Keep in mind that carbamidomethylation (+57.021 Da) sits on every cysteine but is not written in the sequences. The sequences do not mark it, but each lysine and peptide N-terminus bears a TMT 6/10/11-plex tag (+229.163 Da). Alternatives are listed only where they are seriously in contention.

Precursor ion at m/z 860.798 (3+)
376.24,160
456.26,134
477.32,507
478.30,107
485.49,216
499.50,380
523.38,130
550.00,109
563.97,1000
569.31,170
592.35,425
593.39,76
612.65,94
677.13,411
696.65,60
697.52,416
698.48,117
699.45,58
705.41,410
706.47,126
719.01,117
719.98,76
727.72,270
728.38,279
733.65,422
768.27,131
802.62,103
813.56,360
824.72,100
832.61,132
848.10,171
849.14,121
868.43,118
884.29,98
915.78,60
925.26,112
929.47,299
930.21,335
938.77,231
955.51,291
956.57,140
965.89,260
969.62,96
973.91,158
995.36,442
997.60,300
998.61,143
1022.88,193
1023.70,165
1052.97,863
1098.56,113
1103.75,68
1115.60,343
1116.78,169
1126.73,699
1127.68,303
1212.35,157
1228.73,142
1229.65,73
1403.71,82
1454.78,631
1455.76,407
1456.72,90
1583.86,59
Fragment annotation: 376.24 (y1), 477.32 (y2), 592.35 (y3), 705.41 (y4), 868.43 (y5), 955.51 (y6), 1115.60 (y7), 1228.73 (y8), 1454.78 (y10), 727.72 (y10(2+)), 1583.86 (y11), 456.26 (b2), 569.31 (b3), 697.52 (b4), 997.60 (b6), 499.50 (b6(2+)), 1126.73 (b7), 563.97 (b7(2+)), 612.65 (b8(2+)), 677.13 (b9(2+)), 733.65 (b10(2+)), 813.56 (b11(2+)), 938.77 (b13(2+)), 995.36 (b14(2+)), 1052.97 (b15(2+)), 1098.56 (y7-NH3), 719.01 (y10-H2O(2+)), 848.10 (b12-H2O(2+)), 929.47 (b13-H2O(2+)), 969.62 (a6), 478.30 (y2 iso1), 593.39 (y3 iso1), 698.48 (b4 iso1), 706.47 (y4 iso1), 956.57 (y6 iso1), 998.61 (b6 iso1), 1116.78 (y7 iso1), 1127.68 (b7 iso1), 1229.65 (y8 iso1), 1455.76 (y10 iso1)
Leading candidate: LLIQYHEPELCSYLDTK [0.99]
Modifications: only the fixed ones
Calculated monoisotopic mass: 2579.3711 Da
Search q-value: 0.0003
Protein match: TBC1 domain family member 23 (TBC1D23, Q9NUY8)
Position in protein: 173-189
Species: Homo sapiens
Observed mass: 2579.372 Da

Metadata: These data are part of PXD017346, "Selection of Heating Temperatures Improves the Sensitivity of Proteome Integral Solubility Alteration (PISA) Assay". The sample was prepared from Homo sapiens. The study evaluates how the choice of heating temperatures affects the sensitivity of the proteome integral solubility alteration (PISA) thermal shift assay. Human cell line lysate was treated with a ligand (here 10 mM NAD) or control, heated at selected temperatures (52 and 54 °C), and the soluble fractions were compared by TMT-based quantitative proteomics. The digestion used trypsin. The spectra come from Orbitrap Fusion, and fragmentation was by CID. Low-resolution MS/MS; allow 0.5 m/z on fragment masses.